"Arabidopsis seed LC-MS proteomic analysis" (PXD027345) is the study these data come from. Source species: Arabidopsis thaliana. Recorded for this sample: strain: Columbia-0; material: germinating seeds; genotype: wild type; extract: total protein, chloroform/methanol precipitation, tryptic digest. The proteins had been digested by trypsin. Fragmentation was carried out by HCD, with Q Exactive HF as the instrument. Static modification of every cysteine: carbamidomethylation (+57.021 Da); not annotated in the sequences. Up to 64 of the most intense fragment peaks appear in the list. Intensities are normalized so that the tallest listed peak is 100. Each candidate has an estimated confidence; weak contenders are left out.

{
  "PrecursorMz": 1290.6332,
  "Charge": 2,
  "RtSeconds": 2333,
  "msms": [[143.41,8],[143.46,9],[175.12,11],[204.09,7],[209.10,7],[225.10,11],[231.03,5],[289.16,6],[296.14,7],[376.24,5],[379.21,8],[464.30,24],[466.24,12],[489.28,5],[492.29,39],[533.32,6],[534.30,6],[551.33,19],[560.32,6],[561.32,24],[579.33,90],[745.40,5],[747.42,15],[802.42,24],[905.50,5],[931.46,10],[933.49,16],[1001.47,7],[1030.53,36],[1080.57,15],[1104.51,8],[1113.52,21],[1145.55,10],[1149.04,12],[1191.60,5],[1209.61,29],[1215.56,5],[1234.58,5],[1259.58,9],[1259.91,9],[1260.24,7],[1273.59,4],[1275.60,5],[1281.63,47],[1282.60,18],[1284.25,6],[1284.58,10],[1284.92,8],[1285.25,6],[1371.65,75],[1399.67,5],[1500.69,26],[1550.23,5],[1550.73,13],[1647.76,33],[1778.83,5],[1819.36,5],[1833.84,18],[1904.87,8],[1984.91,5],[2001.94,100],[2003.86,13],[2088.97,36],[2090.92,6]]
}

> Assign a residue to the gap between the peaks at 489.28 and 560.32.
The separation is 71.04, consistent with alanine (A) at residue mass 71.04.

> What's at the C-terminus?
Residue: arginine (R).

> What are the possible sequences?
IGIAHSPAWFEPEDVEGGQATVNR
P(correct): 99%

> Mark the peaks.
y1 at 175.12 | y2 at 289.16 | y4 at 489.28 | y5 at 560.32 | y7 at 745.40 | y8 at 802.42 | y9 at 931.46 | y10 at 1030.53 | y11 at 1145.55 | y13 at 1371.65 | y14 at 1500.69 | y15 at 1647.76 | y16 at 1833.84 | y17 at 1904.87 | y18 at 2001.94 | y18²⁺ at 1001.47 | y19 at 2088.97 | y20²⁺ at 1113.52 | y21²⁺ at 1149.04 | b5 at 492.29 | b6 at 579.33 | b8 at 747.42 | b9 at 933.49 | b10 at 1080.57 | b11 at 1209.61 | b14 at 1550.73 | b16 at 1778.83 | y18-NH3 at 1984.91 | y20-H2O²⁺ at 1104.51 | b6-H2O at 561.32 | b11-H2O at 1191.60 | a5 at 464.30 | a6 at 551.33 | a9 at 905.50 | prec-H2O²⁺ at 1281.63 | internal AH at 209.10 | internal HS at 225.10 | internal AHS at 296.14 | internal GIAH at 379.21